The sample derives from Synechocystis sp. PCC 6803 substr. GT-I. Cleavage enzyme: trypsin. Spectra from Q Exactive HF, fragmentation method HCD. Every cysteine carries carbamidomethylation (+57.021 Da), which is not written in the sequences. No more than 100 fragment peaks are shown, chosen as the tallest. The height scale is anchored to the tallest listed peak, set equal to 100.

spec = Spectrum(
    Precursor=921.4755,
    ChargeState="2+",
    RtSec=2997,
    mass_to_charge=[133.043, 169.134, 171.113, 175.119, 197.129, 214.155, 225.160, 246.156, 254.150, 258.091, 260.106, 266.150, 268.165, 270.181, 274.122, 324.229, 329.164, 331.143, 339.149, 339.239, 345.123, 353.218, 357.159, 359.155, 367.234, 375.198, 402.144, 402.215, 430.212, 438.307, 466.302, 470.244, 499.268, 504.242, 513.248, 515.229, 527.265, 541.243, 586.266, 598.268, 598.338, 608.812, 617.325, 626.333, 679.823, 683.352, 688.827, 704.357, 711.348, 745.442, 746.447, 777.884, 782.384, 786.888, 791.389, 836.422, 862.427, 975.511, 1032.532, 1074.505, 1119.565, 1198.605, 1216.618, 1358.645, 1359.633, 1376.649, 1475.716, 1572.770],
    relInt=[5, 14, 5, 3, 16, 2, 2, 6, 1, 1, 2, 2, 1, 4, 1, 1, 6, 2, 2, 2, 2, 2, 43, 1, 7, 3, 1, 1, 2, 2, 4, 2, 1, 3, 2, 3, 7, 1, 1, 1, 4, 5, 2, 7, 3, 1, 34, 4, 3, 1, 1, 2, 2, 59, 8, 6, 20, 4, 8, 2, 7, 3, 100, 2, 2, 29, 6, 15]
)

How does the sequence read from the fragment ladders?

For the precursor at m/z 921.4755 in charge state 2+, the neutral mass is 1840.936 Da.

y series | from C-terminus | start H2O + H+ (19.018):
y1 175.119: +156.101 = R
y2 246.156: +71.037 = A
y3 375.198: +129.042 = E
y4 504.242: +129.044 = E
y5 617.325: +113.083 = L/I
y6 704.357: +87.032 = S
y7 791.389: +87.032 = S
y8 862.427: +71.038 = A
y9 975.511: +113.084 = L/I
y10 1032.532: +57.021 = G
y11 1119.565: +87.033 = S
y12 1216.618: +97.053 = P
y13 1376.649: +160.031 = C(+57.02)
y14 1475.716: +99.067 = V
y15 1572.770: +97.054 = P
MH+ exceeds the last y ion by 269.17, corresponding to a mass that would fit L/I + R

Beginning at a proton (1.007), read the b ions from the N-terminus:
b2 171.113: +170.106 = a mass that would fit A + V, or G + L/I
b3 270.181: +99.068 = V
b4 367.234: +97.053 = P
b5 466.302: +99.068 = V
b6 626.333: +160.031 = C(+57.02)

That gives {170.106}VPVCPSGLASSLEEAR; these steps do not settle the rest. L = Leu or Ile.

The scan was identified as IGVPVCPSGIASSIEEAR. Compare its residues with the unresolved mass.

170.106 = IG (calculated 170.106)
Calculated mass 1840.935 Da; observed 1840.936 Da.

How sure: almost certain, 99%
Peak identities: imm C(cam) 133.043 | internal-VP-CO 169.134 | b2 171.113 | y1 175.119 | internal-VP 197.129 | y2 246.156 | internal-GVP 254.150 | internal-CP 258.091 | internal-VC 260.106 | b3 270.181 | a4 339.239 | internal-CPS 345.123 | internal-GVPV 353.218 | internal-PVC 357.159 | b4 367.234 | y3 375.198 | internal-CPSG 402.144 | a5 438.307 | b5 466.302 | y4 504.242 | internal-PVCPS 541.243 | internal-PVCPSG 598.268 | a6 598.338 | y12²⁺ 608.812 | y5 617.325 | b6 626.333 | y13-H2O²⁺ 679.823 | y13²⁺ 688.827 | y6 704.357 | y15-H2O²⁺ 777.884 | y15²⁺ 786.888 | y7 791.389 | y16²⁺ 836.422 | y8 862.427 | y9 975.511 | y10 1032.532 | y11 1119.565 | y12-H2O 1198.605 | y12 1216.618 | y13-H2O 1358.645 | y13-NH3 1359.633 | y13 1376.649 | y14 1475.716 | y15 1572.770